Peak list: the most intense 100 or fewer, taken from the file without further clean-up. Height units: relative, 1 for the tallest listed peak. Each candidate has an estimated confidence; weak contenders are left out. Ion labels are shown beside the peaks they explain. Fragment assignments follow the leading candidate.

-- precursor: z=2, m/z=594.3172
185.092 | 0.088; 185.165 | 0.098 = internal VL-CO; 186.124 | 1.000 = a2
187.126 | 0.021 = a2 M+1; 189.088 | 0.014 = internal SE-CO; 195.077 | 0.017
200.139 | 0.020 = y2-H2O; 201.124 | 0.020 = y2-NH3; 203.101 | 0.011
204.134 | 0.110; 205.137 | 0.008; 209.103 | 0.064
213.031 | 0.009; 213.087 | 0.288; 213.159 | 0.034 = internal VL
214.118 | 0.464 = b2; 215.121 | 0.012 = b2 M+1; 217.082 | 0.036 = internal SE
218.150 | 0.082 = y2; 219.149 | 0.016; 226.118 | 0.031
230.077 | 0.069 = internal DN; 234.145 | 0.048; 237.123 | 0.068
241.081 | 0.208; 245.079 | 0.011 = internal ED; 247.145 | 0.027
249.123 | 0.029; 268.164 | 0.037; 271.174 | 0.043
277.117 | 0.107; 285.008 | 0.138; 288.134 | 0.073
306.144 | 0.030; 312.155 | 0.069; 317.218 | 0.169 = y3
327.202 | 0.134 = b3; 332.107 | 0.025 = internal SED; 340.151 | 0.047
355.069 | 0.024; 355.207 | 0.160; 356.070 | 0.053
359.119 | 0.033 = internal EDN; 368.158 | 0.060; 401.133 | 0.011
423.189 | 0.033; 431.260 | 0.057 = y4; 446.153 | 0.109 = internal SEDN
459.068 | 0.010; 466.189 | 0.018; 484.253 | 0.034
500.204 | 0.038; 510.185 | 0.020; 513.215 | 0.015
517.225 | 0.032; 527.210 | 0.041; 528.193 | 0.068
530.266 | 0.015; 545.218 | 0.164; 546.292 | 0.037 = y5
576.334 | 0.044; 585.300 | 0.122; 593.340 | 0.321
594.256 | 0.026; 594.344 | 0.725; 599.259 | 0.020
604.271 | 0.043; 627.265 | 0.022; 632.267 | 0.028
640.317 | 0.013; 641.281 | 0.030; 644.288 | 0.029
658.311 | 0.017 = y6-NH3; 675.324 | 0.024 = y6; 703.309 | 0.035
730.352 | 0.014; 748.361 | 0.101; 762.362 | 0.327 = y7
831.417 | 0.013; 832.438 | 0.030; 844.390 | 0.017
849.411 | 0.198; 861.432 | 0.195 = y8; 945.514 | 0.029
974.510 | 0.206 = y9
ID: NVLVSEDNVAK
ID confidence: near certain, 99%
Modifications: none; Formula: C50H86N14O19; Matched intensity: 43%; Backbone bonds with an ion: 8 of 10; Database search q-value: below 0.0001; Taxon: Homo sapiens; Precursor neutral mass: 1186.620 Da

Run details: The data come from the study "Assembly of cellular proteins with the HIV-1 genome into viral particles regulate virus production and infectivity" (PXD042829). Sample origin: Homo sapiens. The sample: strain: SupT1; material: whole-cell lysate; dataset: whole-cell proteome. The protease here was trypsin. Instrument used: Q Exactive. Multiply charged fragments may be listed at their singly charged m/z, since the data were charge-deconvoluted.